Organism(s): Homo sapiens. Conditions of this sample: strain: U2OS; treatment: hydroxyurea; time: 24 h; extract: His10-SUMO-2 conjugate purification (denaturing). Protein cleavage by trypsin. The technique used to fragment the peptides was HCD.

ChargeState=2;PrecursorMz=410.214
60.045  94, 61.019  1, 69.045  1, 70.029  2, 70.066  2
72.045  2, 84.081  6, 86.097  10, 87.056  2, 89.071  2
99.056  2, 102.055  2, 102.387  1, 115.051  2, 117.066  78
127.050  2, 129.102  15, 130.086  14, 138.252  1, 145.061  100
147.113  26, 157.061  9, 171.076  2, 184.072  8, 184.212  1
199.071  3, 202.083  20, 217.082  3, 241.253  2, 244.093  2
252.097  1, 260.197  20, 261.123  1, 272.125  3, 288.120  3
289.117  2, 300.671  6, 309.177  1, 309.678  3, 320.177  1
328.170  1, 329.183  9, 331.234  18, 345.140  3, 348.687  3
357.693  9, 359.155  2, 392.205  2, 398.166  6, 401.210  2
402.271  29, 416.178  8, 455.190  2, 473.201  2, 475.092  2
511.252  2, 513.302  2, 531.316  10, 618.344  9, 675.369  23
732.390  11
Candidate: SGGSEAALK
Conf.: 99%
Modified residues: none
Chemical formula: C33H58N10O14
Share of listed intensity explained: 90%
Bond coverage: 8 of 8
Protein's organism: Homo sapiens
Residues whose order the peaks leave open: none
Peak assignments: 147.113 -> y1 +K; 260.197 -> y2 +L; 331.234 -> y3 +A; 402.271 -> y4 +A; 531.316 -> y5 +E; 618.344 -> y6 +S; 309.678 -> y6^2+; 675.369 -> y7 +G; 732.390 -> y8 +G; 145.061 -> b2 +SG; 202.083 -> b3 +G; 289.117 -> b4 +S; 129.102 -> y1-H2O; 130.086 -> y1-NH3; 513.302 -> y5-H2O; 300.671 -> y6-H2O^2+; 329.183 -> y7-H2O^2+; 357.693 -> y8-H2O^2+; 127.050 -> b2-H2O; 184.072 -> b3-H2O; 60.045 -> a1; 117.066 -> a2; 401.210 -> p-H2O^2+; 87.056 -> GG-CO internal; 115.051 -> GG internal; 199.071 -> SE-H2O internal; 217.082 -> SE internal; 272.125 -> EAA internal; 288.120 -> SEA internal; 345.140 -> GSEA internal; 359.155 -> SEAA internal; 84.081 -> imm K-NH3; 86.097 -> imm L/I; 102.055 -> imm E